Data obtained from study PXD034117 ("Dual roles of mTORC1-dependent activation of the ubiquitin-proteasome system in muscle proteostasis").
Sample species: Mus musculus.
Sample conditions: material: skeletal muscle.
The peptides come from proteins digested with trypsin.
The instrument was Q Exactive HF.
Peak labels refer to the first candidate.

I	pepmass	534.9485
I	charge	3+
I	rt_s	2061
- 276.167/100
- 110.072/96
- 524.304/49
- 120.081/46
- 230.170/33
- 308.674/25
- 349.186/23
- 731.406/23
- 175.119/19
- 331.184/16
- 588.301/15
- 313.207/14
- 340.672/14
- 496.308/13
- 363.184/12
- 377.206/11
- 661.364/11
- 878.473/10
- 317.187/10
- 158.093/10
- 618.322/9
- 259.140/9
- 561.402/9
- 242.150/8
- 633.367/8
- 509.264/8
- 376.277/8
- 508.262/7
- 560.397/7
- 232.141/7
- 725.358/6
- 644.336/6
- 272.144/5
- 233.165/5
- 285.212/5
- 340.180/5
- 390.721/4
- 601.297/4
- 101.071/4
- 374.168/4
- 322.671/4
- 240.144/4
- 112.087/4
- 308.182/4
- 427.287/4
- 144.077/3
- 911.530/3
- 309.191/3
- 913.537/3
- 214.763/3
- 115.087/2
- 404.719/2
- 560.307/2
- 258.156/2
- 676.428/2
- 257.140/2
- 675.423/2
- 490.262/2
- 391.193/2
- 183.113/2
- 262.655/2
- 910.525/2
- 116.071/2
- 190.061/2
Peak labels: y1+ +R = 175.119; y2+ +T = 276.167; y3+ +D = 391.193; y4+ +V = 490.262; y5+ +Q = 618.322; y6+ +L = 731.406; y7+ +F = 878.473; b1+ +[+229.1629]-M[+15.9949] = 377.206; b3+ +PN = 588.301; b4+ +H = 725.358; b4++ = 363.184; y1-NH3+ = 158.093; y2-H2O+ = 258.156; y2-NH3+ = 259.140; y3-NH3+ = 374.168; y5-NH3+ = 601.297; b3-CH4SO+ = 524.304; b4-CH4SO+ = 661.364; a3+ = 560.307; internal LQ = 242.150; Imm-Q = 101.071; Imm-H = 110.072; Imm-R-NH3 = 112.087; Imm-F = 120.081; cleaved tag = 230.170
Candidates, best first:
1. [+229.1629]-M[+15.9949]PNHFLQVDTR (prob. 99%)
Chemical formula: C67[13C]4H112N19[15N]O20S | Monoisotopic mass: 1601.8187 Da | Precursor mass error: +3.1 ppm | Share of listed intensity explained: 66% | Cleavages seen: 9 of 10 | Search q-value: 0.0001 | Protein: Ryanodine receptor 1 (Ryr1, E9PZQ0) | Protein positions: 1609-1619 | Taxon: Mus musculus | Observed mass: 1601.824 Da | Order taken from the database: P2-N3